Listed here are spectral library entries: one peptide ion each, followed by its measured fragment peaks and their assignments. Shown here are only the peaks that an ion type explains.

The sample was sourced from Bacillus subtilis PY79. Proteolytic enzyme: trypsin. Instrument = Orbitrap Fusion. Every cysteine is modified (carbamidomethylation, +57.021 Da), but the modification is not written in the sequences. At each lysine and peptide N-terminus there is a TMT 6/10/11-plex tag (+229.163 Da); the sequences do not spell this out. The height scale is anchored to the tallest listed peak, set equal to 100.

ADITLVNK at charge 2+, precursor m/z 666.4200
230.17; 100 <whole tag>,
273.21; 13 <a1+>,
301.21; 20 <b1+>,
376.28; 37 <y1+>,
416.24; 38 <b2+>,
490.32; 16 <y2+>,
529.32; 11 <b3+>,
589.39; 10 <y3+>,
630.37; 23 <b4+>,
702.47; 6 <y4+>,
715.46; 6 <a5+>,
743.45; 19 <b5+>,
803.52; 10 <y5+>,
842.52; 13 <b6+>,
916.61; 6 <y6+>,
1331.83; 68 <precursor+>
Estimated probability: 99%

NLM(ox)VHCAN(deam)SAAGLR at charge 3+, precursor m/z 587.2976
110.07; 83 <imm. H>,
158.09; 9 <y1-NH3+>,
175.12; 26 <y1+>,
230.17; 68 <whole tag>,
316.22; 9 <a1+>,
344.21; 24 <b1+>,
429.30; 15 <a2+>,
457.30; 58 <b2+>,
540.34; 76 <b3-CH4SO+>,
574.33; 100 <y6+>,
604.33; 62 <b3+>,
639.40; 75 <b4-CH4SO+>,
675.41; 14 <a4+>,
689.36; 59 <y7+>,
703.40; 32 <b4+>,
760.40; 53 <y8+>,
776.46; 25 <b5-CH4SO+>,
812.47; 25 <a5+>,
840.46; 15 <b5+>,
920.43; 54 <y9+>,
1057.49; 22 <y10+>
Estimated probability: 99%